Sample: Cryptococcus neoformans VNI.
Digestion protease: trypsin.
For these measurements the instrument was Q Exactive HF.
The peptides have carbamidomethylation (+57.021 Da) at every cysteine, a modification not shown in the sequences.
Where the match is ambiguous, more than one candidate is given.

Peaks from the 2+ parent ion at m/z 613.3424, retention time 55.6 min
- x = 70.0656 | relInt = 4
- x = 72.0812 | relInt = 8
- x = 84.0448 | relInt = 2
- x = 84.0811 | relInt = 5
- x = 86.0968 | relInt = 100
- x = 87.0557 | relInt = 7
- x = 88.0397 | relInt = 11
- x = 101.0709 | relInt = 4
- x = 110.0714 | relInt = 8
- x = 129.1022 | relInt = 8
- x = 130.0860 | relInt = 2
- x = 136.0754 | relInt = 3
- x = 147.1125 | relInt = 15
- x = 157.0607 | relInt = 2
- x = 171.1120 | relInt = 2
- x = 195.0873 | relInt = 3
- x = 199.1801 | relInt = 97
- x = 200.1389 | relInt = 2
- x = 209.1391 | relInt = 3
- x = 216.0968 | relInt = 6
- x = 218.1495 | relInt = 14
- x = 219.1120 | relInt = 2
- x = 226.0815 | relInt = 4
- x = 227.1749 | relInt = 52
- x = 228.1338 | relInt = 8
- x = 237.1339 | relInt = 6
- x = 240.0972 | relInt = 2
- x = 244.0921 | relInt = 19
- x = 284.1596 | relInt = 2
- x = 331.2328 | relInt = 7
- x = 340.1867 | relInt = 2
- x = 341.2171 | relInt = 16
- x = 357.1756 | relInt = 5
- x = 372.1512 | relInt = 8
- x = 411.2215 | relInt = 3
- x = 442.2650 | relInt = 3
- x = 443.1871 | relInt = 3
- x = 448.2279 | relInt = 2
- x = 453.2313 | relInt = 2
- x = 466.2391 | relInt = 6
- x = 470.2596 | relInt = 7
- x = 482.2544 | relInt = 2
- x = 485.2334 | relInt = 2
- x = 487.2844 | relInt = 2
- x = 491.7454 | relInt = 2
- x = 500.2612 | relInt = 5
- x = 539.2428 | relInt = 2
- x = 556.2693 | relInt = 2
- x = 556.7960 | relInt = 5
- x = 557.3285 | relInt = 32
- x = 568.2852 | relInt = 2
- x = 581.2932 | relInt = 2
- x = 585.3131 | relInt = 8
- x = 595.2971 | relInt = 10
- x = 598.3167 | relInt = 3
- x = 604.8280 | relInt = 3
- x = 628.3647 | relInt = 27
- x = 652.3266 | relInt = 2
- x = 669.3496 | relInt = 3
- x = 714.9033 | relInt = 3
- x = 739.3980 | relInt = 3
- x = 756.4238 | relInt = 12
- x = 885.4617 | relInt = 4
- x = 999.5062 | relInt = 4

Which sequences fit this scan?
LLNEQAPELAK
Certainty: 99%

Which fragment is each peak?
147.1125 = y1, 218.1495 = y2, 331.2328 = y3, 557.3285 = y5, 628.3647 = y6, 756.4238 = y7, 885.4617 = y8, 999.5062 = y9, 500.2612 = y9++, 556.7960 = y10++, 227.1749 = b2, 341.2171 = b3, 470.2596 = b4, 598.3167 = b5, 669.3496 = b6, 129.1022 = y1-H2O, 130.0860 = y1-NH3, 200.1389 = y2-H2O, 442.2650 = y4-H2O, 739.3980 = y7-NH3, 491.7454 = y9-NH3++, 453.2313 = b4-NH3, 581.2932 = b5-NH3, 652.3266 = b6-NH3, 199.1801 = a2, 604.8280 = precursor-NH3++, 216.0968 = internal NE-CO, 226.0815 = internal NE-H2O, 228.1338 = internal LN, 244.0921 = internal NE, 340.1867 = internal PEL, 357.1756 = internal LNE, 372.1512 = internal NEQ, 411.2215 = internal APEL, 443.1871 = internal NEQA, 485.2334 = internal LNEQ, 70.0656 = immonium P, 84.0448 = immonium E-H2O, 84.0811 = immonium K-NH3, 86.0968 = immonium L/I, 87.0557 = immonium N, 101.0709 = immonium Q

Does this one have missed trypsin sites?
It has none.

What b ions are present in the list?
b2, b3, b4, b5 and b6.

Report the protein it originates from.
Leukotriene A-4 hydrolase/aminopeptidase (CNAG_02076, J9VNA2), residues 595 to 605.